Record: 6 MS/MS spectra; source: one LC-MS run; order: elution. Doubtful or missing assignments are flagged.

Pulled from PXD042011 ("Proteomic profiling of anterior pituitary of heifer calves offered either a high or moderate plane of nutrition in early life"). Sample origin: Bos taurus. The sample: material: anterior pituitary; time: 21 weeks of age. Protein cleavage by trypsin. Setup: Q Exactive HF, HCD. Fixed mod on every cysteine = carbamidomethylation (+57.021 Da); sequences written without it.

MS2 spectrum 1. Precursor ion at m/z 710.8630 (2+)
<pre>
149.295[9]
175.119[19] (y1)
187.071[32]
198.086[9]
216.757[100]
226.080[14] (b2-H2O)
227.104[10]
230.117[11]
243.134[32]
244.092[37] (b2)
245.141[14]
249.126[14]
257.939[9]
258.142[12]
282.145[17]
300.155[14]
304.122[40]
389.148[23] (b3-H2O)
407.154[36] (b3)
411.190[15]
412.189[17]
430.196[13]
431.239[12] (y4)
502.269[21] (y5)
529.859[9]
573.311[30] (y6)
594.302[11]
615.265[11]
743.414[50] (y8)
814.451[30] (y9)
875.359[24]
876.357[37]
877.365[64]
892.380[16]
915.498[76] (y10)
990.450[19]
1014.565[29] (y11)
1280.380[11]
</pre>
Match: ENYVTAGLAAGQAR
Confidence: secure
Intensity explained: 40%
Taxon: Bos taurus
Precursor neutral mass: 1419.711 Da

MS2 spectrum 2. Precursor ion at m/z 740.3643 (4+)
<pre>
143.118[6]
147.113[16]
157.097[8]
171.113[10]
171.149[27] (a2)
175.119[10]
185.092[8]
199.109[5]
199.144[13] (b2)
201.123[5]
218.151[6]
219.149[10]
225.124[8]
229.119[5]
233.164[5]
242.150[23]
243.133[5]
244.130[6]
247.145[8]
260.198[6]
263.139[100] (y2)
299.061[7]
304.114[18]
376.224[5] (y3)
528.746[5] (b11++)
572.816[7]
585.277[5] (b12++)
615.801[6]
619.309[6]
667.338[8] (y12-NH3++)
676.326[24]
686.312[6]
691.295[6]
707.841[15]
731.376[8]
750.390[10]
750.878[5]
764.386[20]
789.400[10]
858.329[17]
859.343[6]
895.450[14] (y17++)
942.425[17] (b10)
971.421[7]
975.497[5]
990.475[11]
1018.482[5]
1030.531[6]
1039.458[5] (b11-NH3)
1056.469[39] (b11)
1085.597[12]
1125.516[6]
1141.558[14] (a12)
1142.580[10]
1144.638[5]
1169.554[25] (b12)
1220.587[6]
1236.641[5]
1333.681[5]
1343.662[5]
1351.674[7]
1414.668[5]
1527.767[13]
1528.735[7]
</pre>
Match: VVGGREN[Deamidated]GGDNLPSPTGSGDRPLPDHIPF
Confidence: uncertain
Precursor neutral mass: 2957.428 Da

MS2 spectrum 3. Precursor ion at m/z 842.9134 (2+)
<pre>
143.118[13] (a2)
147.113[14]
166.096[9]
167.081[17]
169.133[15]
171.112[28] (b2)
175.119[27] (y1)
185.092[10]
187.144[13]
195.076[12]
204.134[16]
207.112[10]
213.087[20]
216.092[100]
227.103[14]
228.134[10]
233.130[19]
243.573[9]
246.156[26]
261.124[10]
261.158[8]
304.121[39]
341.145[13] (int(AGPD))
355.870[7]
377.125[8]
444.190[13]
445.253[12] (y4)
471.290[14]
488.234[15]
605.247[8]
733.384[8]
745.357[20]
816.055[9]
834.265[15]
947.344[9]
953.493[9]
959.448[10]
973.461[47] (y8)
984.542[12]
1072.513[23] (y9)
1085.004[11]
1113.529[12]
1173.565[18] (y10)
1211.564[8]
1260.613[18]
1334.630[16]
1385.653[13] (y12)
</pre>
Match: VAAGPDTVMSFYNGVR via the M+1 peak
Confidence: probable
Intensity explained: 25%
Precursor neutral mass: 1683.812 Da (M+1 peak)

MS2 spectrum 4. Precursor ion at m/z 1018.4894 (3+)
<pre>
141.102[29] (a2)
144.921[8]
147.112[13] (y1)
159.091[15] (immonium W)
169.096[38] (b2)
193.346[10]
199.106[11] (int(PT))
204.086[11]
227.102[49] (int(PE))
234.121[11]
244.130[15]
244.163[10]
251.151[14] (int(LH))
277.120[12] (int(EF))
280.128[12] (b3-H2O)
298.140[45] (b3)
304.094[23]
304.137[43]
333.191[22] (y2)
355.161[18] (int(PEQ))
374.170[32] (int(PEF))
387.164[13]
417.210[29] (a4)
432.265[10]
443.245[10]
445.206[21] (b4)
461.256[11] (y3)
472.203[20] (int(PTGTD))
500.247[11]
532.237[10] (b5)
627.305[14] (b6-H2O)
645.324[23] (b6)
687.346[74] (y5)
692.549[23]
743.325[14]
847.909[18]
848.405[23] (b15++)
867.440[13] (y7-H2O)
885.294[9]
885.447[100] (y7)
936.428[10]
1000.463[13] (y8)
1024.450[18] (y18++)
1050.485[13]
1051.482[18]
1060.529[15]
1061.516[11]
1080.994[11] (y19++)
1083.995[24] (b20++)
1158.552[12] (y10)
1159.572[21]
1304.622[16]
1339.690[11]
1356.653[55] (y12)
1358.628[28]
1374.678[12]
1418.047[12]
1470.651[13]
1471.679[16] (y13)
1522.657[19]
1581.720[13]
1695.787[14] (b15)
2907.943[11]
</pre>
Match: APEFSIFVLHACAHN[Deamidated]PTGTDPTPEQWK via the M+2 peak
Confidence: probable
Intensity explained: 64%
Taxon: Bos taurus
Precursor neutral mass: 3052.446 Da (M+2 peak)

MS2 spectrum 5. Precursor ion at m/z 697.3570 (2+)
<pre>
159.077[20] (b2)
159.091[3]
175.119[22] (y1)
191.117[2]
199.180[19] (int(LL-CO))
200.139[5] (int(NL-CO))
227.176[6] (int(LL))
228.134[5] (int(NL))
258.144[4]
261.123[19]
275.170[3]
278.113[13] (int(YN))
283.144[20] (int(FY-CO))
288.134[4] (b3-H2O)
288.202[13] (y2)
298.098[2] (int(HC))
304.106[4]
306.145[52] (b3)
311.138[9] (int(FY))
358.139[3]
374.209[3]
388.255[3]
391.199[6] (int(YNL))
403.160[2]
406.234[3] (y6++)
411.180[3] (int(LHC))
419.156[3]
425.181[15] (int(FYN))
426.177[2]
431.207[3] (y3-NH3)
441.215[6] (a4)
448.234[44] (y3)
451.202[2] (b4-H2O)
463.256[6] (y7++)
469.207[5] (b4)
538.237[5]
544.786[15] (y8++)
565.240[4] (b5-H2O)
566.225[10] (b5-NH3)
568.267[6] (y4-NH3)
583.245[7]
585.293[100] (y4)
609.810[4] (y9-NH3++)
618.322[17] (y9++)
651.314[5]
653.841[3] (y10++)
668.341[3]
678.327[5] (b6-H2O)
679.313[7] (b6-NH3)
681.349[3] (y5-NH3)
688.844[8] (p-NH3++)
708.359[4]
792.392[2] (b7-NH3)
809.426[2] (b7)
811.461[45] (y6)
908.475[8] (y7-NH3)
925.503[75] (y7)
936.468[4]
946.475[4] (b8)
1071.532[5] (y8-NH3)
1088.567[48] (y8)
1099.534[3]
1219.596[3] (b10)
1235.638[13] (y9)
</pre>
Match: SAFYNLLHCLR
Confidence: secure
Intensity explained: 89%
Precursor neutral mass: 1392.699 Da

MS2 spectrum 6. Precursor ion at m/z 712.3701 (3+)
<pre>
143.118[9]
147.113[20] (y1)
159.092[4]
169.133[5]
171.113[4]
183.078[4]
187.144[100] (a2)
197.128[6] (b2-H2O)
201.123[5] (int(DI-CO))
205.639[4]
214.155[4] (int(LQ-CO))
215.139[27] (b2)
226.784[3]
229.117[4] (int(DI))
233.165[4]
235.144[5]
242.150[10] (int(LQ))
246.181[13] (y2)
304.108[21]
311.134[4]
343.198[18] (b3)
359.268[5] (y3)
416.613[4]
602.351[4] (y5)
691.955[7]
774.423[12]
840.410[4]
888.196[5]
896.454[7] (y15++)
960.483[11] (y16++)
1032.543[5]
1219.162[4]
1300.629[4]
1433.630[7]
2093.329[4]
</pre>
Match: TLQLLMDRVDEMSQDIVK via the M+1 peak
Confidence: probable
Intensity explained: 66%
Taxon: Bos taurus
Precursor neutral mass: 2134.088 Da (M+1 peak)